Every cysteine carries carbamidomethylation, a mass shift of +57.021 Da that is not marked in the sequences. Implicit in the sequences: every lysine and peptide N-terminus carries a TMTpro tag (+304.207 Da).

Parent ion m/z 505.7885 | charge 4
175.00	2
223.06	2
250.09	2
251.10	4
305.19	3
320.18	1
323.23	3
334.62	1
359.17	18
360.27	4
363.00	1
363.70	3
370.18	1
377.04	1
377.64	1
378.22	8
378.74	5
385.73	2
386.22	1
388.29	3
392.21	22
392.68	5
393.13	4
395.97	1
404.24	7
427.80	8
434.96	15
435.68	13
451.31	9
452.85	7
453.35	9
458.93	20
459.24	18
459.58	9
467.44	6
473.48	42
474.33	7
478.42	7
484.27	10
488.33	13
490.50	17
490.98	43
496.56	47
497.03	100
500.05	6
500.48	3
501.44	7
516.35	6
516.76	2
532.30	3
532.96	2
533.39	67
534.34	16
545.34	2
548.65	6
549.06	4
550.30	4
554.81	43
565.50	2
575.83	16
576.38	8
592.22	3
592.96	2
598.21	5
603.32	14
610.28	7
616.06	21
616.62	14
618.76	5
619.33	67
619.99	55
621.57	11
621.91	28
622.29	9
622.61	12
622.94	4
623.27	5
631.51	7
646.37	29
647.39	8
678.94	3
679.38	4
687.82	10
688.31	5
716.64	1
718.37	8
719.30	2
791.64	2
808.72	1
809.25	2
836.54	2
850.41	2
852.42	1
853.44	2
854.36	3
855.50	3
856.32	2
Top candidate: VELHSKDEDLAR [very strong]
Monoisotopic mass: 2019.1246 Da; Share of listed intensity explained: 48%; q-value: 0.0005; From protein: TIR domain-containing protein (KY5_1256, A0A291Q477); Protein's organism: Streptomyces formicae; Precursor neutral mass: 2019.125 Da; Residues whose order the peaks leave open: E8-D9, L10-A11
Ions assigned: 175.00 [y(1)]; 359.17 [y(3)]; 603.32 [y(5)]; 718.37 [y(6)]; 575.83 [y(7)^2+]; 619.33 [y(8)^2+]; 687.82 [y(9)^2+]; 459.24 [y(9)^3+]; 497.03 [y(10)^3+]; 404.24 [b(1)]; 533.39 [b(2)]; 646.37 [b(3)]; 392.21 [b(4)^2+]; 435.68 [b(5)^2+]; 473.48 [b(7)^3+]; 554.81 [b(9)^3+]; 360.27 [y(3) 13C]; 534.34 [b(2) 13C]; 647.39 [b(3) 13C]; 719.30 [y(6) 13C]

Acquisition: The sample comes from Streptomyces formicae. Protease for the digest: trypsin. MS instrument: Orbitrap Eclipse | fragmentation: CID. Expect fragment mass errors of up to 0.5 m/z.